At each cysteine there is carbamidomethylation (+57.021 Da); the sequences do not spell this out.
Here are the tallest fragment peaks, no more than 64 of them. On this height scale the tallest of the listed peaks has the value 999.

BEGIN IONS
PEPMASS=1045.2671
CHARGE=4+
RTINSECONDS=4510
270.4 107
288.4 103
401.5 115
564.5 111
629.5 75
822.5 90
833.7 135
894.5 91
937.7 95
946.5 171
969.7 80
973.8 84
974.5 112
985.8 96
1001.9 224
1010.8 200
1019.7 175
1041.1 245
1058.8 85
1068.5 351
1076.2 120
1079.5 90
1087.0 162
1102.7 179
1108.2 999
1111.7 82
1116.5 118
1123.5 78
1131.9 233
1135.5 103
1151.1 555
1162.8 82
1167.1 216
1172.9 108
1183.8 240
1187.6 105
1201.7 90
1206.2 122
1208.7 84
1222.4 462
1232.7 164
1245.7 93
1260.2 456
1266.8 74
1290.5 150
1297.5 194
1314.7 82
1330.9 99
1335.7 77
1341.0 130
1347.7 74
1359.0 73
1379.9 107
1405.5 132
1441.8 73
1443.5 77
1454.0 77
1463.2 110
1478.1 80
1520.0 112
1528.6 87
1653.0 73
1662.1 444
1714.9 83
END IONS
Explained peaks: 564.5 is y5 | 833.7 is y8 | 1019.7 is y10 | 1347.7 is y13 | 946.5 is y17++ | 1131.9 is y20++ | 1232.7 is y22++ | 822.5 is y22+++ | 1290.5 is y23++ | 1341.0 is y24++ | 894.5 is y24+++ | 1405.5 is y25++ | 1463.2 is y26++ | 1076.2 is y28+++ | 1662.1 is y29++ | 1108.2 is y29+++ | 1151.1 is y30+++ | 1222.4 is y32+++ | 1260.2 is y33+++ | 1335.7 is y35+++ | 288.4 is b3 | 401.5 is b4 | 629.5 is b6 | 1714.9 is b15 | 1079.5 is b19++ | 1208.7 is b21++ | 973.8 is b25+++ | 1172.9 is b31+++ | 1330.9 is y13-NH3 | 1058.8 is y19-H2O++ | 1454.0 is y26-H2O++ | 969.7 is y26-H2O+++ | 1653.0 is y29-H2O++ | 270.4 is b3-H2O | 1111.7 is a10 | 1041.1 is p-H2O++++
Leading candidate: SSLLLDVKPWDDETDMAKLEECVRSIQADGLVWGSSK (confident)
Modified residues: only the fixed ones | Formula: C181H289N47O62S2 | Error: +1.1 ppm | Backbone bonds with an ion: 23 of 36 | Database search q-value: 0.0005 | Source protein: Elongation factor 1-beta (EEF1B2, A0A6J0SJ64) | Precursor neutral mass: 4177.039 Da | Order taken from the database: W10-D11, M16-A17, K18-L19, C22-R24, I26-Q27, A28-D29, G30-L31, W33-K37

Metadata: The sample comes from Pogona vitticeps. Digested with trypsin. The measurements were made on Orbitrap Fusion Lumos. Fragment tolerance: 0.5 m/z.